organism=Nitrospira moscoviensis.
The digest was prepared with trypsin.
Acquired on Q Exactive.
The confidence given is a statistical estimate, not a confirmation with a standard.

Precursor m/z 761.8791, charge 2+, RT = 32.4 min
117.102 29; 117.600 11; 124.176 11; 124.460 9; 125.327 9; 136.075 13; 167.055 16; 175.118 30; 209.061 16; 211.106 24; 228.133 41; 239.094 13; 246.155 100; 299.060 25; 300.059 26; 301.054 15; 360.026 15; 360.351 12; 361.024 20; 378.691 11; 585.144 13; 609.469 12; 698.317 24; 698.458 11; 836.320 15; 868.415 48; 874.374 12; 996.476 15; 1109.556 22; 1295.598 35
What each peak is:
  175.118 y1
  211.106 b2-NH3
  228.133 b2
  246.155 y2
  698.317 y6
  868.415 y8
  996.476 y9
  1109.556 y10
Peptide: VQGELQGIEHADAR
Match confidence: 99%
Elemental formula: C63H103N21O23
Theoretical neutral mass: 1521.7536 Da
Precursor error: -6.5 ppm
Explained intensity: 47%
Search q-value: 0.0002
Measured neutral mass: 1521.744 Da
Order taken from the database: V1-Q2, G3-E4, G7-I8, E9-D12